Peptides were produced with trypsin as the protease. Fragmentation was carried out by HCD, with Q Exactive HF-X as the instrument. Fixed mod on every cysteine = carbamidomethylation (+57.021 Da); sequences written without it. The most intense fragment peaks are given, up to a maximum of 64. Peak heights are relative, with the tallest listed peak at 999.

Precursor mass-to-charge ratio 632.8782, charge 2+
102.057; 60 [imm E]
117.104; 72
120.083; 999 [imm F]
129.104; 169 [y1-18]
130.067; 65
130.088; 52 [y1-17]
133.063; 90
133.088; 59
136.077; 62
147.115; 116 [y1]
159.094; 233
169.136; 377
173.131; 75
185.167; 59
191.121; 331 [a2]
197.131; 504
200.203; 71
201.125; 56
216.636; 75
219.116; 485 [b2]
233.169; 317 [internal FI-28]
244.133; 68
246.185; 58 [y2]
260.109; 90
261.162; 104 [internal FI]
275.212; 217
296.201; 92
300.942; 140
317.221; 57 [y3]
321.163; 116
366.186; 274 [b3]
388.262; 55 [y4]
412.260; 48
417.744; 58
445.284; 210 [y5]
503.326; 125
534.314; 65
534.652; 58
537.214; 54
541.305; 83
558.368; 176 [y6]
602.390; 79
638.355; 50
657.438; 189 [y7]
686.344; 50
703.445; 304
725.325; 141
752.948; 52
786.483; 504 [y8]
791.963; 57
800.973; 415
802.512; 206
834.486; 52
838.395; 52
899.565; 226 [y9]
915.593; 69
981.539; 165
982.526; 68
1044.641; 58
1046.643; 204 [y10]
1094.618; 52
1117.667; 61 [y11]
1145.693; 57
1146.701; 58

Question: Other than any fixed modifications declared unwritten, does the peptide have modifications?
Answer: No reportable modification.

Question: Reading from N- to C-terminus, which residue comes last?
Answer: Lysine, symbol K.

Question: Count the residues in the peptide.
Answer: Its length is 12 residues.

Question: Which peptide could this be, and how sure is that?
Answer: FAFIEVLGAAVK (almost certain, 99%)
Probable co-eluting peptide: VPVPTGSLTELVTVLDKK, charge 3, m/z 632.72; its peaks: b2 197.131, y2 275.212, b3 296.201, y4 503.326, y5 602.390, b7 638.355, y6 703.445, y7 802.512, y8 915.593, b10 981.539, y9 1044.641, b11 1094.618, y10 1145.693